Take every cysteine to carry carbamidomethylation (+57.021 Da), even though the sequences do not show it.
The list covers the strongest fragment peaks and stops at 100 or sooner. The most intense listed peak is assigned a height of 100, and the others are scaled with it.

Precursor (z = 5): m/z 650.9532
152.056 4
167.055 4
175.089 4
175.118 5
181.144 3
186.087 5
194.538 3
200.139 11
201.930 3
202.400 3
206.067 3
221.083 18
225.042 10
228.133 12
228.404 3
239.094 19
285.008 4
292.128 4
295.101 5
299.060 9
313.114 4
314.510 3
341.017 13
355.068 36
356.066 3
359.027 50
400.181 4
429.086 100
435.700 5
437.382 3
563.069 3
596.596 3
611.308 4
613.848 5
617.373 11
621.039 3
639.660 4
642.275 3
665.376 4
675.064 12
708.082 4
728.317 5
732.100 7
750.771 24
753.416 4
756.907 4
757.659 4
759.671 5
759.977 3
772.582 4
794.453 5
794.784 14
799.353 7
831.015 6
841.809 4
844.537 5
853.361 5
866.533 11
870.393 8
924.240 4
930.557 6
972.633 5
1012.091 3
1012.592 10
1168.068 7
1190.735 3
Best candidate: NINADEAAAMGAVYQAAALSKAFKVKPFVVR
Posterior probability: 0.99
Modifications: none | Molecular formula: C147H236N40O41S | Calculated monoisotopic mass: 3249.7332 Da | Error: -1.1 ppm | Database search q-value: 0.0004 | Observed mass: 3249.730 Da | Residues the ladder does not order: N1-I2, N3-A7, G11-A12, L19-K21, A22-F23, V25-K26, P27-V30
Fragment ions: 175.118 = y(1) | 200.139 = a(2) | 228.133 = b(2) | 617.373 = y(5) | 675.064 = y(18)+++ | 708.082 = y(19)+++ | 728.317 = b(7) | 750.771 = y(21)+++ | 759.977 = y(13)++ | 794.453 = y(22)+++ | 794.784 = y(22)+++ M+1 | 799.353 = b(8) | 831.015 = y(15)++ | 841.809 = y(24)+++ | 844.537 = y(7) | 853.361 = b(9)-NH3 | 866.533 = y(16)++ | 870.393 = b(9) | 930.557 = y(17)++ | 972.633 = y(8) | 1012.091 = y(18)++ | 1190.735 = y(10)

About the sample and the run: Digestion enzyme: trypsin. Ion dissociation was performed by HCD.